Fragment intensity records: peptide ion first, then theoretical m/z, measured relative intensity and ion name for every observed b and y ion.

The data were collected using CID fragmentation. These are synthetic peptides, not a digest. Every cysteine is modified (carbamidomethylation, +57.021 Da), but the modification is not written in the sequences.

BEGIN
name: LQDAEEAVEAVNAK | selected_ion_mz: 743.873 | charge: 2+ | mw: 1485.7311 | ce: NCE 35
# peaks
[218.150 2] (y2)
[242.150 15] (b2)
[332.193 31] (y3)
[357.177 14] (b3)
[401.227 5] (y8++)
[428.214 8] (b4)
[431.261 24] (y4)
[502.298 41] (y5)
[530.269 2] (y10++)
[557.257 18] (b5)
[623.302 4] (y12++)
[631.341 96] (y6)
[686.299 33] (b6)
[687.331 25] (y13++)
[730.409 62] (y7)
[757.336 12] (b7)
[801.446 65] (y8)
[856.405 33] (b8)
[930.489 67] (y9)
[985.447 20] (b9)
[1056.484 23] (b10)
[1059.532 50] (y10)
[1130.569 26] (y11)
[1155.553 48] (b11)
[1245.596 100] (y12)
[1269.596 7] (b12)
[1340.633 10] (b13)
[1373.654 1] (y13)
END

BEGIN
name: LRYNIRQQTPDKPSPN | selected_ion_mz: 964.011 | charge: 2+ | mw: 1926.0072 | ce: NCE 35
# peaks
[270.192 1] (b2)
[317.146 1] (y3)
[414.198 2] (y4)
[428.214 1] (y8++)
[433.256 1] (b3)
[492.243 1] (y9++)
[536.804 1] (b8++)
[542.293 41] (y5)
[547.299 2] (b4)
[556.273 1] (y10++)
[587.328 1] (b9++)
[634.323 1] (y11++)
[635.854 1] (b10++)
[657.320 4] (y6)
[660.383 1] (b5)
[693.368 100] (b11++)
[754.373 4] (y7)
[757.415 12] (b12++)
[816.484 3] (b6)
[829.418 1] (y14++)
[849.458 3] (b14++)
[855.421 1] (y8)
[897.984 5] (b15++)
[907.469 6] (y15++)
[944.542 2] (b7)
[983.479 1] (y9)
[1072.601 2] (b8)
[1111.538 1] (y10)
[1173.649 1] (b9)
[1267.639 1] (y11)
[1270.702 1] (b10)
[1380.723 1] (y12)
[1385.728 66] (b11)
[1494.766 1] (y13)
[1513.823 1] (b12)
[1657.829 1] (y14)
END

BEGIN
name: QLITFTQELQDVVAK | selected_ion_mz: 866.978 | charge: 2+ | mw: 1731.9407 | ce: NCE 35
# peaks
[242.150 1] (b2)
[317.218 21] (y3)
[355.234 17] (b3)
[416.287 11] (y4)
[451.253 1] (y8++)
[456.282 7] (b4)
[515.282 1] (y9++)
[531.314 23] (y5)
[565.806 3] (y10++)
[603.350 11] (b5)
[639.340 8] (y11++)
[659.372 34] (y6)
[689.864 13] (y12++)
[704.398 7] (b6)
[746.406 17] (y13++)
[772.456 30] (y7)
[802.948 3] (y14++)
[832.456 7] (b7)
[901.499 40] (y8)
[961.499 8] (b8)
[1029.557 42] (y9)
[1074.583 12] (b9)
[1130.605 100] (y10)
[1202.642 16] (b10)
[1277.674 47] (y11)
[1317.668 7] (b11)
[1378.721 77] (y12)
[1416.737 17] (b12)
[1491.805 27] (y13)
[1515.805 14] (b13)
[1586.842 8] (b14)
[1604.889 1] (y14)
END

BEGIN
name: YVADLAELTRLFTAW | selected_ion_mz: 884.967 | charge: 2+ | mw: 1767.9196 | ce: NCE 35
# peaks
[263.139 1] (b2)
[276.134 11] (y2)
[377.182 22] (y3)
[449.203 6] (b4)
[504.287 1] (y8++)
[524.250 33] (y4)
[562.287 7] (b5)
[566.803 8] (b10++)
[604.327 6] (y10++)
[623.346 11] (b11++)
[633.324 7] (b6)
[637.334 88] (y5)
[696.880 13] (b12++)
[718.383 8] (y12++)
[747.404 27] (b13++)
[762.367 9] (b7)
[782.922 83] (b14++)
[793.436 24] (y6)
[803.435 2] (y14++)
[875.451 34] (b8)
[894.483 19] (y7)
[976.499 27] (b9)
[1007.567 5] (y8)
[1132.600 56] (b10)
[1136.610 10] (y9)
[1207.647 9] (y10)
[1245.684 60] (b11)
[1320.731 7] (y11)
[1392.752 100] (b12)
[1435.758 2] (y12)
[1493.800 24] (b13)
[1506.795 1] (y13)
[1564.837 14] (b14)
END

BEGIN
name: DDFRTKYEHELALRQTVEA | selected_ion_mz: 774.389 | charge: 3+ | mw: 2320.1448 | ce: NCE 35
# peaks
[219.098 1] (y2)
[231.061 1] (b2)
[318.143 2] (b5++)
[318.166 2] (y3)
[352.190 1] (y6++)
[378.130 1] (b3)
[382.190 1] (b6++)
[419.214 1] (y4)
[444.251 1] (y8++)
[500.793 1] (y9++)
[528.243 3] (b8++)
[534.231 2] (b4)
[547.272 6] (y5)
[565.314 1] (y10++)
[596.773 13] (b9++)
[633.844 11] (y11++)
[635.278 7] (b5)
[661.294 37] (b10++)
[698.365 100] (y12++)
[703.373 23] (y6)
[717.836 26] (b11++)
[753.355 28] (b12++)
[763.373 6] (b6)
[809.897 16] (b13++)
[816.457 16] (y7)
[887.495 31] (y8)
[887.947 31] (b14++)
[894.468 2] (y15++)
[926.437 2] (b7)
[951.977 11] (b15++)
[972.518 2] (y16++)
[1000.579 26] (y9)
[1002.500 19] (b16++)
[1046.053 3] (y17++)
[1052.035 70] (b17++)
[1055.479 9] (b8)
[1103.566 1] (y18++)
[1116.556 6] (b18++)
[1129.621 12] (y10)
[1192.538 1] (b9)
[1266.680 2] (y11)
[1321.581 1] (b10)
[1395.723 1] (y12)
[1434.665 1] (b11)
END

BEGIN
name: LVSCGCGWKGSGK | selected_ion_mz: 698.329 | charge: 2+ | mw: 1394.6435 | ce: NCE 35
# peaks
[204.134 1] (y2)
[213.160 2] (b2)
[291.166 2] (y3)
[300.192 1] (b3)
[348.188 12] (y4)
[360.195 1] (y7++)
[440.211 1] (y8++)
[460.222 1] (b4)
[476.283 8] (y5)
[517.244 1] (b5)
[548.737 11] (y10++)
[553.250 1] (b10++)
[592.253 100] (y11++)
[625.276 4] (b12++)
[641.787 12] (y12++)
[662.362 6] (y6)
[677.275 8] (b6)
[719.383 7] (y7)
[734.296 1] (b7)
[879.414 4] (y8)
[920.375 5] (b8)
[936.436 14] (y9)
[1048.470 4] (b9)
[1096.466 4] (y10)
[1105.492 2] (b10)
[1183.498 21] (y11)
[1192.524 3] (b11)
[1249.545 2] (b12)
[1282.567 1] (y12)
END

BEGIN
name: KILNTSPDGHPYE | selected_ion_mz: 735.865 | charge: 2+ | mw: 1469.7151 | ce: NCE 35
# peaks
[242.186 1] (b2)
[311.124 9] (y2)
[329.200 1] (b6++)
[355.270 3] (b3)
[359.146 1] (y6++)
[408.177 47] (y3)
[435.240 1] (b8++)
[451.188 1] (y8++)
[469.313 2] (b4)
[532.280 10] (b10++)
[545.235 1] (y4)
[558.733 2] (y10++)
[570.361 5] (b5)
[580.807 7] (b11++)
[602.257 25] (y5)
[657.393 9] (b6)
[662.338 26] (b12++)
[671.817 7] (y12++)
[717.284 9] (y6)
[754.446 1] (b7)
[814.337 27] (y7)
[869.473 32] (b8)
[901.369 20] (y8)
[926.494 7] (b9)
[1002.416 13] (y9)
[1063.553 100] (b10)
[1116.459 14] (y10)
[1160.606 1] (b11)
[1229.543 23] (y11)
[1323.669 1] (b12)
[1342.627 9] (y12)
END

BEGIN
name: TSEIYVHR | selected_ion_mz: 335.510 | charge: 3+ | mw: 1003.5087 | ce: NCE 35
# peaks
[156.593 1] (y2++)
[175.119 3] (y1)
[189.087 17] (b2)
[206.127 1] (y3++)
[287.658 3] (y4++)
[312.178 8] (y2)
[318.130 2] (b3)
[344.200 13] (y5++)
[408.722 100] (y6++)
[411.246 7] (y3)
[415.706 1] (b7++)
[431.214 2] (b4)
[452.238 50] (y7++)
[574.310 6] (y4)
[594.277 1] (b5)
[687.394 1] (y5)
[693.345 1] (b6)
END

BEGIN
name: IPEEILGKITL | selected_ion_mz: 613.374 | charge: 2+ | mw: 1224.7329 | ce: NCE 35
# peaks
[211.144 3] (b2)
[233.150 18] (y2)
[322.721 1] (y6++)
[340.187 4] (b3)
[346.234 4] (y3)
[379.263 1] (y7++)
[440.761 7] (b8++)
[469.229 21] (b4)
[474.329 5] (y4)
[497.303 8] (b9++)
[508.305 2] (y9++)
[531.350 39] (y5)
[547.826 34] (b10++)
[556.832 100] (y10++)
[582.313 40] (b5)
[644.434 29] (y6)
[695.397 29] (b6)
[752.419 5] (b7)
[757.518 11] (y7)
[880.514 23] (b8)
[886.561 9] (y8)
[993.598 39] (b9)
[1015.603 12] (y9)
[1094.646 8] (b10)
[1112.656 6] (y10)
END

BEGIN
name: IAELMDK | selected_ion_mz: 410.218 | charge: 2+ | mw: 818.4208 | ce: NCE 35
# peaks
[147.113 1] (y1)
[185.128 33] (b2)
[262.140 3] (y2)
[314.171 8] (b3)
[318.157 1] (y5++)
[353.676 1] (y6++)
[393.180 8] (y3)
[427.255 3] (b4)
[506.264 17] (y4)
[558.296 1] (b5)
[635.307 100] (y5)
[673.323 2] (b6)
[706.344 43] (y6)
END

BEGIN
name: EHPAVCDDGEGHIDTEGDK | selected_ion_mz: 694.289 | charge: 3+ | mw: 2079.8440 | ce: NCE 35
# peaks
[224.606 1] (y4++)
[262.140 1] (y2)
[267.109 4] (b2)
[319.161 1] (y3)
[364.162 1] (b3)
[389.185 1] (y7++)
[435.199 1] (b4)
[448.204 1] (y4)
[457.714 1] (y8++)
[486.225 3] (y9++)
[491.190 1] (b9++)
[534.267 1] (b5)
[549.251 3] (y5)
[550.746 1] (y10++)
[579.257 8] (y11++)
[584.222 1] (b11++)
[636.771 5] (y12++)
[652.752 1] (b12++)
[664.278 3] (y6)
[694.284 1] (y13++)
[694.298 1] (b6)
[709.294 1] (b13++)
[766.807 1] (b14++)
[774.299 12] (y14++)
[777.362 3] (y7)
[809.325 1] (b7)
[823.834 7] (y15++)
[859.352 1] (y16++)
[881.852 1] (b16++)
[907.879 100] (y17++)
[910.363 1] (b17++)
[914.421 1] (y8)
[924.352 1] (b8)
[967.877 2] (b18++)
[971.443 1] (y9)
[981.373 1] (b9)
[1100.485 1] (y10)
[1110.416 1] (b10)
[1157.507 2] (y11)
[1167.437 1] (b11)
[1272.534 1] (y12)
[1387.561 1] (y13)
[1547.591 1] (y14)
[1646.660 1] (y15)
END

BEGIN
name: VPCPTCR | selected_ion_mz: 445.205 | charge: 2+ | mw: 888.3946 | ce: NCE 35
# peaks
[175.119 1] (y1)
[197.128 4] (b2)
[267.129 1] (y4++)
[335.150 1] (y2)
[347.144 30] (y5++)
[357.159 11] (b3)
[395.670 100] (y6++)
[436.197 3] (y3)
[454.212 1] (b4)
[533.250 29] (y4)
[555.260 1] (b5)
[693.281 22] (y5)
[715.290 1] (b6)
[790.333 2] (y6)
END

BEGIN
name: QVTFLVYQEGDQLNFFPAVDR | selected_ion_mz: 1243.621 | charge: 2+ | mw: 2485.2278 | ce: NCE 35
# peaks
[389.214 1] (y3)
[460.251 1] (y4)
[476.250 1] (b4)
[557.304 100] (y5)
[661.330 1] (y11++)
[688.403 12] (b6)
[704.373 67] (y6)
[754.362 3] (y13++)
[818.392 2] (y14++)
[851.441 48] (y7)
[851.466 48] (b7)
[899.923 3] (y15++)
[949.458 3] (y16++)
[965.484 73] (y8)
[979.525 8] (b8)
[1006.000 8] (y17++)
[1078.568 31] (y9)
[1079.534 13] (y18++)
[1108.567 28] (b9)
[1130.058 16] (y19++)
[1165.589 9] (b10)
[1179.592 27] (y20++)
[1206.627 42] (y10)
[1280.616 12] (b11)
[1321.654 29] (y11)
[1378.675 43] (y12)
[1408.674 15] (b12)
[1507.718 34] (y13)
[1521.758 26] (b13)
[1635.776 32] (y14)
[1635.801 32] (b14)
[1782.870 55] (b15)
[1798.839 39] (y15)
[1897.908 11] (y16)
[1929.938 67] (b16)
END